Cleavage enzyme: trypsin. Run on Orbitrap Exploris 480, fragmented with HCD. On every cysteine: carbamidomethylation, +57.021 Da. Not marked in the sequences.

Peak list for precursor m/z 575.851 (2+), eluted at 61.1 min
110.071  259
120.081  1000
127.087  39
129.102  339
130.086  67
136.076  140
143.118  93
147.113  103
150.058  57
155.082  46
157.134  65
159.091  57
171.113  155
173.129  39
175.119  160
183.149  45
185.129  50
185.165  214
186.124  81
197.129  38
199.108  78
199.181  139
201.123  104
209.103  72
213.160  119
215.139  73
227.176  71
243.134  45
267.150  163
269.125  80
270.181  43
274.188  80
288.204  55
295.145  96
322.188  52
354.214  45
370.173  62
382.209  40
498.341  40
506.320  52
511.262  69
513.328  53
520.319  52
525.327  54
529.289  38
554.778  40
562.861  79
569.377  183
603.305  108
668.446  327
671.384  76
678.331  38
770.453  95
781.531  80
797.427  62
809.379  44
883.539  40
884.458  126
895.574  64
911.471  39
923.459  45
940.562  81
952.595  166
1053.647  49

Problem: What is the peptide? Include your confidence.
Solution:
- TPGNIVAIRPL [very high]

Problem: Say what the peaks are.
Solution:
668.45 y6
569.38 y5
952.60 y9
171.11 a2
781.53 y7
199.11 b2
895.57 y8
370.17 b4
525.33 y10 2+
498.34 y4

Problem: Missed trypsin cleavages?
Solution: No missed sites.